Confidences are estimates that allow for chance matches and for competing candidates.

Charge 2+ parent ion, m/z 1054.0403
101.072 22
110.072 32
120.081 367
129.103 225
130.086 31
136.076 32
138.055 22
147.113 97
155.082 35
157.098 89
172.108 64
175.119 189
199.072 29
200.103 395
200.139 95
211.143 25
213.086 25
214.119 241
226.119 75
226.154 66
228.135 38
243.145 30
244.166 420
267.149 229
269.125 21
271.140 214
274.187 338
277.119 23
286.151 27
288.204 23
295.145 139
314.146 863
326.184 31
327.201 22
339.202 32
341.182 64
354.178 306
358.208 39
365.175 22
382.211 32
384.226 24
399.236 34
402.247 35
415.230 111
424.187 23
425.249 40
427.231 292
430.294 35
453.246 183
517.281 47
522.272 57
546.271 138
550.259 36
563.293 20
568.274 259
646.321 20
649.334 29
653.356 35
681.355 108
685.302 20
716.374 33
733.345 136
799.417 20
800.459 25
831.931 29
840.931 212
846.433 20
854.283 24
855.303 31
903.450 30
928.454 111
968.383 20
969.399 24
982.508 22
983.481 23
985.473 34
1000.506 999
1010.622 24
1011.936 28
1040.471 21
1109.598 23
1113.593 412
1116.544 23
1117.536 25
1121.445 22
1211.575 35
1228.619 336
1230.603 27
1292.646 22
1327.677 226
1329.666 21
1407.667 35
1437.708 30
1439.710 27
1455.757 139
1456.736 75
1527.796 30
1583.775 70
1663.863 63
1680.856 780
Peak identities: 175.119 (y1), 274.187 (y2), 646.321 (y5), 733.345 (y6), 846.433 (y7), 903.450 (y8), 1000.506 (y9), 1113.593 (y10), 1228.619 (y11), 1327.677 (y12), 1455.757 (y13), 1680.856 (y16), 840.931 (y16 2+), 200.103 (b2), 314.146 (b3), 427.231 (b4), 982.508 (y9-H2O), 983.481 (y9-NH3), 831.931 (y16-H2O 2+), 563.293 (b6-H2O), 172.108 (a2), 286.151 (a3), 399.236 (a4), 155.082 (internal PG), 200.139 (internal NL-CO), 211.143 (internal LP), 214.119 (internal VN), 226.119 (internal PGA), 228.135 (internal NL), 327.201 (internal VNL), 339.202 (internal LPGA), 354.178 (internal PGAQ), 382.211 (internal NLPG), 453.246 (internal PGAQV), 568.274 (internal PGAQVD), 101.072 (imm. Q)
Candidate sequences: {"(+43.01)-GVNLPGAQVDLPGLSEQDVR": "99%"}
Mods: carbamylation on the N-terminus
Molecular formula: C89H147N27O32
Calculated monoisotopic mass: 2106.0705 Da
Mass error: -2.1 ppm
Matched intensity: 64%
Backbone bonds with an ion: 14 of 19
Protein match: Pyruvate kinase PKLR (PKLR, P30613)
Order not shown by the fragments: G1-V2, P5-A7, E16-D18

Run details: The sample comes from Homo sapiens. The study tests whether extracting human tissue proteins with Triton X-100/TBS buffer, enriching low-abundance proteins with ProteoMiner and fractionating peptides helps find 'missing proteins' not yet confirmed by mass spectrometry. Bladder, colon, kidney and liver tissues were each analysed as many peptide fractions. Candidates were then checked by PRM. Sample conditions: material: liver tissue; method: LC-MS/MS, Q Exactive HF. Protease for the digest: trypsin. The data were collected using HCD fragmentation.